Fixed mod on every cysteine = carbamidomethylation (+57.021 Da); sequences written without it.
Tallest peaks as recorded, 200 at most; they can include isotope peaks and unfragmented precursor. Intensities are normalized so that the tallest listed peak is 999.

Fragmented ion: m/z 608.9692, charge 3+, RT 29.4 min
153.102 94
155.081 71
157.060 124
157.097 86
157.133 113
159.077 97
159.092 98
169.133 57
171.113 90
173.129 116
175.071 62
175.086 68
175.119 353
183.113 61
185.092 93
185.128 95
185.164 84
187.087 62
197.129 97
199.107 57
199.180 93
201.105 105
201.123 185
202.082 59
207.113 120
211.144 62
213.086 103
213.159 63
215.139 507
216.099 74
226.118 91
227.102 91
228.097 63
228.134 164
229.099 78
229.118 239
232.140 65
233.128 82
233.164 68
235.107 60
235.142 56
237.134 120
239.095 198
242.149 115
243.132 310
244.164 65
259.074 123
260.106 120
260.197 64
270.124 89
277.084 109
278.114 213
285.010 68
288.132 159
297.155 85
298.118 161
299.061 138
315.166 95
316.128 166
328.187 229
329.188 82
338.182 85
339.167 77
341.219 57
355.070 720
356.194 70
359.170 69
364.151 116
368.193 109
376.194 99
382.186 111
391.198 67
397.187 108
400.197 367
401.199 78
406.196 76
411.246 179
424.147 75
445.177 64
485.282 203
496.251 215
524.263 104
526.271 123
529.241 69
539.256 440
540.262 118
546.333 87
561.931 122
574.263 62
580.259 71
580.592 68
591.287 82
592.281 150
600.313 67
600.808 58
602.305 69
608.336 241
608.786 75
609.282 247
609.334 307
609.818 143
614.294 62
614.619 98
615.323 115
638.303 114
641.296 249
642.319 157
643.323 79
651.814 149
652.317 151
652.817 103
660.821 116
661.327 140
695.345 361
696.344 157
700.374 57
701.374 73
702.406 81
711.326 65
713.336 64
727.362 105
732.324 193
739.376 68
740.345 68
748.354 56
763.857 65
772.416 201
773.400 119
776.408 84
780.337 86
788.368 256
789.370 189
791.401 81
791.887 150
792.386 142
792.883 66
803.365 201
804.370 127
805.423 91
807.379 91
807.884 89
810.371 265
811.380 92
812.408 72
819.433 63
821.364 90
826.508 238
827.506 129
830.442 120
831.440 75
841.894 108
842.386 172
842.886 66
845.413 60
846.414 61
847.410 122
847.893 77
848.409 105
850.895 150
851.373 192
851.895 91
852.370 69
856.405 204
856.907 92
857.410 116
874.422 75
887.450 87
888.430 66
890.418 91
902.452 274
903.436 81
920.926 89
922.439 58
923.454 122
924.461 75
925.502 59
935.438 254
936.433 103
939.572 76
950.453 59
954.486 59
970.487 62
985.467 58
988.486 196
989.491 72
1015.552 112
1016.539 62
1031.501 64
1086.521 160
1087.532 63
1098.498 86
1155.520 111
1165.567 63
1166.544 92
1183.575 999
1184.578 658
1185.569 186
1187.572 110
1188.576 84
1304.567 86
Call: LEYVHPYLDGVYNSR
Match confidence: secure
Also possible: none found
Theoretical neutral mass: 1823.8842 Da; Matched intensity: 32%; Backbone bonds with an ion: 13 of 14; Observed mass: 1823.886 Da; Order taken from the database: N13-S14
Fragment ions: 175.119 is y(1)+, 376.194 is y(3)+, 539.256 is y(4)+, 695.345 is y(6)+, 810.371 is y(7)+, 923.454 is y(8)+, 1086.521 is y(9)+, 1183.575 is y(10)+, 592.281 is y(10)++, 660.821 is y(11)++, 791.887 is y(13)++, 856.405 is y(14)++, 243.132 is b(2)+, 406.196 is b(3)+, 642.319 is b(5)+, 739.376 is b(6)+, 902.452 is b(7)+, 1187.572 is b(10)+, 359.170 is y(3)-NH3+, 339.167 is y(6)-H2O++, 1165.567 is y(10)-H2O+, 1166.544 is y(10)-NH3+, 651.814 is y(11)-H2O++, 847.410 is y(14)-H2O++, 847.893 is y(14)-NH3++, 215.139 is a(2)+, 400.197 is int. YVH, 529.241 is int. EYVH, 401.199 is int. YVH isotope, 540.262 is y(4)+ isotope, 643.323 is b(5)+ isotope, 652.317 is y(11)-H2O++ isotope, 652.817 is y(11)-H2O++ 2nd isotope, 661.327 is y(11)++ isotope, 696.344 is y(6)+ isotope, 792.386 is y(13)++ isotope, 792.883 is y(13)++ 2nd isotope, 811.380 is y(7)+ isotope, 856.907 is y(14)++ isotope, 857.410 is y(14)++ 2nd isotope, 924.461 is y(8)+ isotope, 1087.532 is y(9)+ isotope, 1184.578 is y(10)+ isotope, 1188.576 is b(10)+ isotope

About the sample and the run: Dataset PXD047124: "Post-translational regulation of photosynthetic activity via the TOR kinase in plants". Sample from Nicotiana benthamiana. The peptides result from digestion with trypsin. Spectra from Q Exactive, fragmentation method HCD.